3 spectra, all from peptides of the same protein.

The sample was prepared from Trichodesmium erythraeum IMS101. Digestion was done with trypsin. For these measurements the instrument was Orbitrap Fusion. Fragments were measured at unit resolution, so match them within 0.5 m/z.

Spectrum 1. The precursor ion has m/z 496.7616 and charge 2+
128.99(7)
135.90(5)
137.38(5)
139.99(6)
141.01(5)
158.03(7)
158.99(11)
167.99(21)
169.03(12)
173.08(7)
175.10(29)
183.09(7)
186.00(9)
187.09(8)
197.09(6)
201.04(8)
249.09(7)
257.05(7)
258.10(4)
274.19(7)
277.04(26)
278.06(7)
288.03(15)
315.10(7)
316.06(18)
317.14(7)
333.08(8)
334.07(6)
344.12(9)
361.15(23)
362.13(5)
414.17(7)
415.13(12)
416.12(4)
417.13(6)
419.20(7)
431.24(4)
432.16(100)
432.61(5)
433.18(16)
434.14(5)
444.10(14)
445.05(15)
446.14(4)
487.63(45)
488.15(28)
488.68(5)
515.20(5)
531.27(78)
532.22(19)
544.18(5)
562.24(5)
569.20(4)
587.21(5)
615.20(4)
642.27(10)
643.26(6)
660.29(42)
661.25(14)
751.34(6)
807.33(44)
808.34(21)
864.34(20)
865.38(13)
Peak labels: y1 175.10 | y2 274.19 | y3 361.15 | y4 432.16 | y5 531.27 | y6 660.29 | y7 807.33 | y8 864.34 | b2 186.00 | b3 333.08 | y3-NH3 344.12 | y4-H2O 414.17 | y4-NH3 415.13 | y6-H2O 642.27 | b2-H2O 167.99 | b3-H2O 315.10 | b3-NH3 316.06 | b4-H2O 444.10 | b4-NH3 445.05 | b5-NH3 544.18 | b6-NH3 615.20 | precursor-H2O^2 487.63 | y3+i 362.13 | y4-NH3+i 416.12 | b4-NH3+i 446.14 | y5+i 532.22 | y6+i 661.25 | y7+i 808.34 | y8+i 865.38
First choice: QGFEVASVR (0.99)

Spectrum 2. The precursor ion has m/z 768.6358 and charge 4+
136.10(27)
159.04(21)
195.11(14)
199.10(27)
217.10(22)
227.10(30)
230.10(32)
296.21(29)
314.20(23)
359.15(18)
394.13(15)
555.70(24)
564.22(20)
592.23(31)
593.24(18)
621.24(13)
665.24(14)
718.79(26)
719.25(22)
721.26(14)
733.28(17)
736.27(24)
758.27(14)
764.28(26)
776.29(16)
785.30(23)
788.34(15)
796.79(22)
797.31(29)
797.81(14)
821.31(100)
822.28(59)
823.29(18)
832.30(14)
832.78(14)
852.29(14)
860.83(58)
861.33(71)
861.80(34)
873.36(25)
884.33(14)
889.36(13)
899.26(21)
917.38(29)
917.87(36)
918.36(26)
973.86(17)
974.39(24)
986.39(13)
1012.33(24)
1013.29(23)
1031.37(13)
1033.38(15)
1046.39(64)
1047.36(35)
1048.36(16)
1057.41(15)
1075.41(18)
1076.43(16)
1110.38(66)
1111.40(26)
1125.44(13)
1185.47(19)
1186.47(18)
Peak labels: y3^2 159.04 | y5 564.22 | y6 665.24 | y7 736.27 | y8 873.36 | y9 986.39 | y10 1057.41 | y12 1185.47 | y15^2 718.79 | y17^2 796.79 | y18^2 832.78 | y19^2 861.33 | y20^2 917.87 | y21^2 974.39 | b2 230.10 | b3 359.15 | b5 621.24 | b7 899.26 | b8 1012.33 | b9 1125.44 | precursor-H2O^4 764.28 | imm. Y 136.10 | y12+i 1186.47
First choice: TQEFDYDLIIIGAGVGGHGAALHATSC(cam)GLK (0.99)

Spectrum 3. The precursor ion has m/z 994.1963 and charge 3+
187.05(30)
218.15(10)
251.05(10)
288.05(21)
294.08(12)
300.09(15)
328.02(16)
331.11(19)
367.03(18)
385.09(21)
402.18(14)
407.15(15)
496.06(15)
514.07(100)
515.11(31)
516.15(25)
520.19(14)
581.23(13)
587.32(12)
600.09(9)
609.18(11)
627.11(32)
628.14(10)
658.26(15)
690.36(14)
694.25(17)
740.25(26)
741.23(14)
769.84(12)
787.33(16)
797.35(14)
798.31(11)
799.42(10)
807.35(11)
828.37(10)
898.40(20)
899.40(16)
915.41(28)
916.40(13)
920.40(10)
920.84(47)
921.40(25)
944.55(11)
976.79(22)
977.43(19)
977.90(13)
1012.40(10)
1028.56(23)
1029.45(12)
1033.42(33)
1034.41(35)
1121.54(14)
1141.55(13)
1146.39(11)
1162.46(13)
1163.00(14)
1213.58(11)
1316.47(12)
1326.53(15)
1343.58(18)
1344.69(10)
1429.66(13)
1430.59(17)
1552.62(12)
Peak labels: y2 218.15 | y3 331.11 | y4 402.18 | y6 587.32 | y6^2 294.08 | y7 658.26 | y8 787.33 | y9 915.41 | y10 1028.56 | y11 1141.55 | y13 1343.58 | y22^2 1121.54 | b3 328.02 | b4 385.09 | b5 514.07 | b6 627.11 | b7 740.25 | b8 797.35 | b11 1146.39 | b14 1429.66 | b18^2 920.84 | b19^2 976.79 | b22^2 1162.46 | y9-NH3 898.40 | b4-H2O 367.03 | b5-H2O 496.06 | b6-H2O 609.18 | a3 300.09 | b10 or b20^2 1033.42 | b13 or b26-H2O^2 1316.47 | b5+i 515.11 | b6+i 628.14 | b7+i 741.23 | y9+i 916.40 | y10+i 1029.45 | y13+i 1344.69
First choice: (pyro)-QDTGELLGVHIIGLHASDLIQEAANAIAK (0.99)

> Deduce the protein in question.
Dihydrolipoyl dehydrogenase (Tery_3171, Q10ZM5).

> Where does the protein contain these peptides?
TQEFDYDLIIIGAGVGGHGAALHATSCGLK (2-31), QGFEVASVR (384-392), QDTGELLGVHIIGLHASDLIQEAANAIAK (417-445).

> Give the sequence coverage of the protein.
Of the 476 residues in the protein, the peptides cover 68, or 14%.